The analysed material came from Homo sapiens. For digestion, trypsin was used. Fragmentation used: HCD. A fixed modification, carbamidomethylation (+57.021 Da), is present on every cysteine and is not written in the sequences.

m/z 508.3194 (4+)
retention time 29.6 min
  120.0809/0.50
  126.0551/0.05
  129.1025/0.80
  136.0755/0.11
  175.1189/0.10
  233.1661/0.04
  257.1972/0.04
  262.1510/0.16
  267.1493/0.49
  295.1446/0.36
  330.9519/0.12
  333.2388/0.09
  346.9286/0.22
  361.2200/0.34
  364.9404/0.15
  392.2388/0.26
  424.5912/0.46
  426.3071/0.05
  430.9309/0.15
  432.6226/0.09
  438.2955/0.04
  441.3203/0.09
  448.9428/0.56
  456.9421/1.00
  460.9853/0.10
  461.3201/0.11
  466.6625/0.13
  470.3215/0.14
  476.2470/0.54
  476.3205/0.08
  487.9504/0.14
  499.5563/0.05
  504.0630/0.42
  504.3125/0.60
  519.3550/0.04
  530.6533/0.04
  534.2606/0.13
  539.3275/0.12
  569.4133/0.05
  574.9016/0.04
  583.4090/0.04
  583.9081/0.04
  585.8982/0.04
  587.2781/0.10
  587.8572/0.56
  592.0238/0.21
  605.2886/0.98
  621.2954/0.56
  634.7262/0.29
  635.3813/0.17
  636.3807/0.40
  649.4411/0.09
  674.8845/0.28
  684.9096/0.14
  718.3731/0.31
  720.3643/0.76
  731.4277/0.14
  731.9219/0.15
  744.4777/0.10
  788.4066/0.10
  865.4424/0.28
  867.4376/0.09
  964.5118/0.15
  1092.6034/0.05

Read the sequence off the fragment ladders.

Precursor m/z = 508.3194, charge = 4+, neutral mass = 2029.248 Da.

y series, C-terminal end first, starting from the mass of water plus a proton (19.018):
y1 175.1189: +156.1011 = R
y2 262.1510: +87.0321 = S
y3 361.2200: +99.0690 = V
y4 476.2470: +115.0270 = D
y5 605.2886: +129.0416 = E
y6 718.3731: +113.0845 = L/I
y7 865.4424: +147.0693 = F
y8 964.5118: +99.0694 = V
y9 1092.6034: +128.0916 = K
How far from the last y ion to MH+? 937.65 = a gap (residues unknown)

b ladder, starting at 1.007 for a proton, read from the N-terminus:
b2 257.1972: +256.1899 = possibly K + K
b4 441.3203: +184.1231 = a gap that fits A + L/I (order open)
b5 569.4133: +128.0930 = K

From b 569.4133, y 1092.6034 and the neutral mass: 369.25 = a gap (residues unknown)

Putting the steps together: [256.1899][184.1231]K[369.25]KVFLEDVSR. This is not a full sequence. Read L as L or I.

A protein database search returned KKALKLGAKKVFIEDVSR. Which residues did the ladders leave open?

256.1899 Da is KK, whose residues add up to 256.190.
184.1231 Da is AL, whose residues add up to 184.121.
369.25 Da is LGAK, whose residues add up to 369.238.
Whole peptide: calculated 2029.241 Da, measured 2029.248.

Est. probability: 0.99
Peaks accounted for:
120.0809 imm(F)
129.1025 b2 2+
175.1189 y1
257.1972 b2
262.1510 y2
333.2388 b6-NH3 2+
361.2200 y3
426.3071 int. ALKL
438.2955 b12 3+
441.3203 b4
461.3201 b9-NH3 2+
476.2470 y4
487.9504 y13 3+
504.0630 precursor-NH3 4+
504.3125 precursor-NH3 4+ M+1
530.6533 y14 3+
569.4133 b5
574.9016 b11-NH3 2+
583.4090 b11 2+
583.9081 b11 2+ M+1
587.2781 y5-H2O
592.0238 y16 3+
605.2886 y5
634.7262 y17 3+
674.8845 y12 2+
718.3731 y6
731.4277 y13 2+
865.4424 y7
964.5118 y8
1092.6034 y9